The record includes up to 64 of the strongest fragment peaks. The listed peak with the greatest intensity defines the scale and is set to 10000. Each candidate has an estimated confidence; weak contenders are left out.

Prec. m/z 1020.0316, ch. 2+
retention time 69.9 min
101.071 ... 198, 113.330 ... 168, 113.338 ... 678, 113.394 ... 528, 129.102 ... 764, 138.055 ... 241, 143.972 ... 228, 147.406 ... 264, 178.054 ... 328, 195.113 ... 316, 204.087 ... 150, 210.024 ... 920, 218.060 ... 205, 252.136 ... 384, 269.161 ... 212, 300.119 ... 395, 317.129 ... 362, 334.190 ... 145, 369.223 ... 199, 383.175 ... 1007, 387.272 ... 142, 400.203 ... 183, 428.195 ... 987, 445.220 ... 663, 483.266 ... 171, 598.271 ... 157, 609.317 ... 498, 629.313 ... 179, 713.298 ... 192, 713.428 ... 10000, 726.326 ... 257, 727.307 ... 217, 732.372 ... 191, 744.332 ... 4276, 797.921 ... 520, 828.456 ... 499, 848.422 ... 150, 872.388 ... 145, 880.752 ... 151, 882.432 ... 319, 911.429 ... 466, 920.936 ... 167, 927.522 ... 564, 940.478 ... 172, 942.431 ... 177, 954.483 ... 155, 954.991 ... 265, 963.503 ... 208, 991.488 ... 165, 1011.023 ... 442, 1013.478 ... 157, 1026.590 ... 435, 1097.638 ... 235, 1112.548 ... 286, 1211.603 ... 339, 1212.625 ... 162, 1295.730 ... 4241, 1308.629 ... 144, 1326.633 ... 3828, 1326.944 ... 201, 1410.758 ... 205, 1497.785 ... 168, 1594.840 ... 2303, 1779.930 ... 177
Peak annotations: 387.272 y3 +RVL, 713.428 y6 +PQT, 828.456 y7 +D, 927.522 y8 +V, 1026.590 y9 +V, 1097.638 y10 +A, 1295.730 y12 +PT, 1410.758 y13 +D, 1497.785 y14 +S, 1594.840 y15 +P, 797.921 y15(2+), 1779.930 y17 +GQ, 445.220 b4, 629.313 b6 +PS, 744.332 b7 +D, 942.431 b9 +PT, 1013.478 b10 +A, 1112.548 b11 +V, 1211.603 b12 +V, 1326.633 b13 +D, 954.483 b18(2+), 428.195 b4-17, 726.326 b7-18, 727.307 b7-17, 1308.629 b13-18, 1011.023 precursor-18(2+), 300.119 internal-PSD, 317.129 internal-MGQ, 483.266 internal-PQTR, 101.071 immonium Q, 954.991 b18(2+)+i
Proposed sequence: KMGQPSDPTAVVDPQTRVL
How sure: 99%
PTMs: none
Calculated mass: 2038.0517 Da
Precursor mass error: -1.5 ppm
Matched intensity: 76%
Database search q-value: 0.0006
Neutral mass: 2038.049 Da
Order not shown by the fragments: K1-M2, G3-Q4, P8-T9, P14-T16, R17-V18

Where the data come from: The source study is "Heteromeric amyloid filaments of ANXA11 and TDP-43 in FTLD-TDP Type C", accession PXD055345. The sample derives from Homo sapiens. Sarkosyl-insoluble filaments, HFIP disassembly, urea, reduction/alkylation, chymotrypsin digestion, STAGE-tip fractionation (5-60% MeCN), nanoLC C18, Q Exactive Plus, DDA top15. Sample details: material: prefrontal cortex, sarkosyl-insoluble filament extract; clinical group: FTLD-TDP type C; extract: sarkosyl-insoluble, chymotrypsin digest; fraction: 4. The digest was prepared with chymotrypsin. Spectra from Q Exactive Plus, fragmentation method HCD.